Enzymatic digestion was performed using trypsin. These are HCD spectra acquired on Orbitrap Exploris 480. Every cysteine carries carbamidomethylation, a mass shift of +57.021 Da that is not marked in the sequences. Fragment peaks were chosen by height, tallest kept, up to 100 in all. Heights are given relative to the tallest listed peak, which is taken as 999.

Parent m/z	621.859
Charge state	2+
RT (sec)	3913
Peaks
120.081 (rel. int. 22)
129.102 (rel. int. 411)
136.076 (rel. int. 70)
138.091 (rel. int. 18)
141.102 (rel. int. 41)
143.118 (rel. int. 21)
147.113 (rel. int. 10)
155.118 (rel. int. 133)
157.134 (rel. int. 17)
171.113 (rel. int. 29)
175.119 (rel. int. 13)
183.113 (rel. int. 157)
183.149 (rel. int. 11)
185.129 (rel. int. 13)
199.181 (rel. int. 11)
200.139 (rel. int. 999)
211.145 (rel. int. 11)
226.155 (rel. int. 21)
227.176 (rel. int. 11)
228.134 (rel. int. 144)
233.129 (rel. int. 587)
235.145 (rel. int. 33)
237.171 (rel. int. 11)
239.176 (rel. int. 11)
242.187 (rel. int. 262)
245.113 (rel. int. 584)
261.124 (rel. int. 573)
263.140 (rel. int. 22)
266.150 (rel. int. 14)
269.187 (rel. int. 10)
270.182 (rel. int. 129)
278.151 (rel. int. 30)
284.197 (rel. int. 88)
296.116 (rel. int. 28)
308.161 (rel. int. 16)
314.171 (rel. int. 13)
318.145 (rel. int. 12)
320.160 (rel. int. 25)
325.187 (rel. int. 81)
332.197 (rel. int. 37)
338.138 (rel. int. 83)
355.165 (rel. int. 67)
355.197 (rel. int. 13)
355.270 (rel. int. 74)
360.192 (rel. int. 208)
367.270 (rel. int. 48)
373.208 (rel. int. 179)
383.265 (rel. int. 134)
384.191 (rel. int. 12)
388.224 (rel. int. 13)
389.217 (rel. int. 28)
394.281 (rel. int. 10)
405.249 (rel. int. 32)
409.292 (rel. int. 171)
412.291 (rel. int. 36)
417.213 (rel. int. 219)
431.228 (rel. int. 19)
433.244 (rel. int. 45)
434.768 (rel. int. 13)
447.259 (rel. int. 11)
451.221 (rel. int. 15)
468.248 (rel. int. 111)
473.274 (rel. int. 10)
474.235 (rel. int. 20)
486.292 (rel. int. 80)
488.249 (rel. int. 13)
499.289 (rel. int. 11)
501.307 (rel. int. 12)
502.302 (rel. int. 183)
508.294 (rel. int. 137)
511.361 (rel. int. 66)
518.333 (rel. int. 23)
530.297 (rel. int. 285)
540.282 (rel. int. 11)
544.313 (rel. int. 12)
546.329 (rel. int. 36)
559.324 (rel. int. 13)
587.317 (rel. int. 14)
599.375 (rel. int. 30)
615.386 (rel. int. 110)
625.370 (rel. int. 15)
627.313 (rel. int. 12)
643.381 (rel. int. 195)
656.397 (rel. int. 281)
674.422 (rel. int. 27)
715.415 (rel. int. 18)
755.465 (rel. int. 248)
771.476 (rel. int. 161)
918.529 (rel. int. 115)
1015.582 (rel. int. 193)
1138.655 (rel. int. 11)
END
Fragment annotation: {"136.076": "Y immonium", "200.139": "a2", "228.134": "b2", "245.113": "y2", "270.182": "int(VGI)", "284.197": "int(GIL)", "308.161": "b3-NH3", "320.160": "int(YVG)", "325.187": "b3", "355.197": "y3-H2O", "355.270": "int(ILK)", "360.192": "int(PYV)", "373.208": "y3", "383.265": "int(VGIL)", "412.291": "int(GILK)", "417.213": "int(PYVG)", "433.244": "int(YVGI)", "473.274": "int(LPYV)", "486.292": "y4", "488.249": "b4", "499.289": "y9-H2O++", "508.294": "y9++", "530.297": "int(PYVGI)", "559.324": "a5", "587.317": "b5", "599.375": "y5", "627.313": "b6-NH3", "643.381": "int(PYVGIL)", "656.397": "y6", "755.465": "y7", "918.529": "y8", "1015.582": "y9"}
Proposed sequence: NLPYVGILKPE
ID confidence: 99%
Other candidates: n/a
Molecular formula: C59H95N13O16; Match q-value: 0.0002; Precursor neutral mass: 1241.703 Da; Peptide ends: one end was not made by the enzyme; Stretches of unproven order: N1-L2, P10-E11